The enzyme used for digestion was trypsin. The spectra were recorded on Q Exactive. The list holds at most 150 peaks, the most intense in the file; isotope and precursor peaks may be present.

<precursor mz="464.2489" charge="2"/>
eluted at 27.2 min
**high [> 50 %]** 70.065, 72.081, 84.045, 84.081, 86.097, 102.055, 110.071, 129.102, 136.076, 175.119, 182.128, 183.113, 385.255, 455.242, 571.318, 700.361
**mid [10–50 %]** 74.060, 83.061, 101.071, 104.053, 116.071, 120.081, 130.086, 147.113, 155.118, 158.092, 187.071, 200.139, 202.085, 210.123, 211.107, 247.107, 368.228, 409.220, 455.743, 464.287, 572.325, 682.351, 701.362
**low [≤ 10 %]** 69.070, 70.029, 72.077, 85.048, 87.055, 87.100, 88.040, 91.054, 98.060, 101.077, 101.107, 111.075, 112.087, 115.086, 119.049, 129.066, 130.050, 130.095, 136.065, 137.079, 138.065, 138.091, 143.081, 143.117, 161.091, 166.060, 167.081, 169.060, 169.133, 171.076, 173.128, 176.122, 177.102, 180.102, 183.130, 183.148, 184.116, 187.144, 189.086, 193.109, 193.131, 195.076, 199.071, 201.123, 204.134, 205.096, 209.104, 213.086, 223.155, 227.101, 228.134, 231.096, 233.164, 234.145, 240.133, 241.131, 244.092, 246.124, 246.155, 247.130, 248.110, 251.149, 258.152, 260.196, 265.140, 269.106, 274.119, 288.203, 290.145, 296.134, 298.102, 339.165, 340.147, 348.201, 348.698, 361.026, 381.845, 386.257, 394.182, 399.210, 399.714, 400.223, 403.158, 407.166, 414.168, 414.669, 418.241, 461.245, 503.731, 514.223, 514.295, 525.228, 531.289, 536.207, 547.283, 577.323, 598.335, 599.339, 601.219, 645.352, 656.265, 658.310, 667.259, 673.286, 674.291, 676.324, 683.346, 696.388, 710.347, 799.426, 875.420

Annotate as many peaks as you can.
175.119 = y(1) +R, 288.203 = y(2) +L, 385.255 = y(3) +P, 514.295 = y(4) +E, 571.318 = y(5) +G, 700.361 = y(6) +E, 799.426 = y(7) +V, 400.223 = y(7)++, 228.134 = b(2) +QV, 158.092 = y(1)-NH3, 368.228 = y(3)-NH3, 682.351 = y(6)-H2O, 210.123 = b(2)-H2O, 211.107 = b(2)-NH3, 339.165 = b(3)-H2O, 340.147 = b(3)-NH3, 525.228 = b(5)-H2O, 101.071 = a(1), 200.139 = a(2), 455.242 = precursor-H2O++, 169.060 = int. EG-H2O, 187.071 = int. EG, 227.101 = int. EP, 70.065 = immonium P, 72.081 = immonium V, 84.045 = immonium E-H2O, 86.097 = immonium L/I, 102.055 = immonium E, 112.087 = immonium R-NH3, 85.048 = immonium E-H2O iso1, 87.100 = immonium L/I iso1, 176.122 = y(1) iso1, 386.257 = y(3) iso1, 455.743 = precursor-H2O++ iso1, 572.325 = y(5) iso1, 701.362 = y(6) iso1

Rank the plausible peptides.
#1 QVEGEPLR | high, 99%
Probably co-isolated: QYEESAHMAQEEKDR (4+, m/z 463.45): 290.145 = y(2), 418.241 = y(3), 547.283 = y(4), 676.324 = y(5), 875.420 = y(7)